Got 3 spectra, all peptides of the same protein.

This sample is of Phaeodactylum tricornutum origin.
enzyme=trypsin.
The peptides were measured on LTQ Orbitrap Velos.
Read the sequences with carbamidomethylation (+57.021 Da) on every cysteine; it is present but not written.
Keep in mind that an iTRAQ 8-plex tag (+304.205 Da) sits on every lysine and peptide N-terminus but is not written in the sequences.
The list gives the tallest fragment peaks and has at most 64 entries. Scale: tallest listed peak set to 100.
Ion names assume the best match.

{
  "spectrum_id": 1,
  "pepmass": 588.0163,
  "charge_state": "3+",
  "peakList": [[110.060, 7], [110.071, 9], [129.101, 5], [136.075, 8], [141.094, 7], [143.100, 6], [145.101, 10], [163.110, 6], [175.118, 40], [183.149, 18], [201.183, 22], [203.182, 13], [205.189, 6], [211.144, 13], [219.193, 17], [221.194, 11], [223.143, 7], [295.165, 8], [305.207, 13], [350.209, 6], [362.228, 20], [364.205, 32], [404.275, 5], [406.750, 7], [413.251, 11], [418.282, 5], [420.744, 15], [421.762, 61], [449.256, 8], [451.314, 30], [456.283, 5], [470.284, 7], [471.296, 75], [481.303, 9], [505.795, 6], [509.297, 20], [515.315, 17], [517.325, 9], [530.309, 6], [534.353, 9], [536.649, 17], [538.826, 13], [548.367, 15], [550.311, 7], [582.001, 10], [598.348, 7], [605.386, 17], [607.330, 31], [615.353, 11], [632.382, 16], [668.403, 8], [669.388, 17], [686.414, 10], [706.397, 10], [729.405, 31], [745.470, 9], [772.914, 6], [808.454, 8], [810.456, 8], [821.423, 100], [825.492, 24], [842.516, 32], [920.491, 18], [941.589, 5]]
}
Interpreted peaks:
175.12	y1
632.38	y5
745.47	y6
842.52	y7
421.76	y7^2
941.59	y8
471.30	y8^2
362.23	b1
449.26	b2
550.31	b3
607.33	b4
706.40	b5
821.42	b6
920.49	b7
615.35	y5-NH3
825.49	y7-NH3
413.25	y7-NH3^2
598.35	y11-NH3^2
582.00	prec-H2O^3
183.15	PI-CO internal
211.14	PI internal
668.40	PITSLR internal
Best candidate: GSTGVDVPITSLRR (0.90)

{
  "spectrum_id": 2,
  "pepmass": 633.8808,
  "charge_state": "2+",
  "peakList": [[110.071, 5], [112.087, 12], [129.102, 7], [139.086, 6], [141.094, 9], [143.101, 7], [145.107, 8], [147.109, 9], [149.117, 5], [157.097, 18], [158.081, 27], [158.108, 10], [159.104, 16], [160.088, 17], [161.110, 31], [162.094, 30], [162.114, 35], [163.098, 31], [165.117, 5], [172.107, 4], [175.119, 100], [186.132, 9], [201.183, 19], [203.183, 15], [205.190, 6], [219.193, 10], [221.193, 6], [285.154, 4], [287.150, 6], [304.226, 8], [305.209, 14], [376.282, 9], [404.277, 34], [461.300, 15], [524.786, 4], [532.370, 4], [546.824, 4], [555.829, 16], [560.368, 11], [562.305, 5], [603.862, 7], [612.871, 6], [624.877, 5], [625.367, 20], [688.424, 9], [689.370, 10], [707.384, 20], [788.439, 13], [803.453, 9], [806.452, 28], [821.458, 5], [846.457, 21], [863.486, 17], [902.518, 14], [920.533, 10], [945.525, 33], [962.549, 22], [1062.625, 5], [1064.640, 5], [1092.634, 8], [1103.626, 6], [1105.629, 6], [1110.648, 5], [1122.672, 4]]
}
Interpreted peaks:
175.12	y1
707.38	y5
806.45	y6
863.49	y7
404.28	b1
461.30	b2
560.37	b3
688.42	b4
1092.63	b7
546.82	b7^2
562.31	y4-NH3
689.37	y5-H2O
788.44	y6-H2O
846.46	y7-NH3
376.28	a1
532.37	a3
1064.64	a7
624.88	prec-H2O^2
625.37	prec-NH3^2
285.15	GVQ internal
112.09	imm. R-NH3
305.21	cleaved tag
Best candidate: VGVQTFRR (0.95)

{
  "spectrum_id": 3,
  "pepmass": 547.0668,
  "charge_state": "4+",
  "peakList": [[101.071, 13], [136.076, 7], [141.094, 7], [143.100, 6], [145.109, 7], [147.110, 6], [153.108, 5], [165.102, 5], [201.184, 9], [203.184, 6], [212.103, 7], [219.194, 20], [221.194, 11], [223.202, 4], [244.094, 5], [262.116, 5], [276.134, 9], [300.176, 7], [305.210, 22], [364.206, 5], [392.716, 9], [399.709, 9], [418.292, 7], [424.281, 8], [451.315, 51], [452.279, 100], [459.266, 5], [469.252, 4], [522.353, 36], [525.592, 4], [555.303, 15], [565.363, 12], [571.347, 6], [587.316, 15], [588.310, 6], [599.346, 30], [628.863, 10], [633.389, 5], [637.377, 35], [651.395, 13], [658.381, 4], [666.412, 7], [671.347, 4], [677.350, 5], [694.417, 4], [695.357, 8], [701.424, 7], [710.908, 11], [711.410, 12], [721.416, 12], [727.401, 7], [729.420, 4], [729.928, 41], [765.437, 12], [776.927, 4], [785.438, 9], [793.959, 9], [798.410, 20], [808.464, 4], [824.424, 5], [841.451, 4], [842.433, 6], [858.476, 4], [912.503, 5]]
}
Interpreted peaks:
451.32	y1
522.35	y2
651.40	y3
765.44	y4
912.50	y5
701.42	y7^2
729.93	y8^2
793.96	y9^2
452.28	b1
599.35	b2
727.40	b3
841.45	b5
637.38	b6^2
710.91	b7^2
633.39	y3-H2O
721.42	y8-NH3^2
785.44	y9-NH3^2
858.48	y10-H2O^2
824.42	b5-NH3
628.86	b6-NH3^2
424.28	a1
571.35	a2
244.09	NE internal
262.12	FN internal
276.13	FQ internal
694.42	KFN internal
101.07	imm. Q
305.21	cleaved tag
711.41	b7^2+i
Best candidate: FFQGGKFNEAK (0.99)

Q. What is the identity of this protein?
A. Coatomer subunit alpha (PHATRDRAFT_21929, B7G4Z7).

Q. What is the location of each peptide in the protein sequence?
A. VGVQTFRR (291-298), GSTGVDVPITSLRR (359-372), FFQGGKFNEAK (1065-1075).

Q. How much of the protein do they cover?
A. The sequence coverage is 33 of 1270 residues, equal to 3%.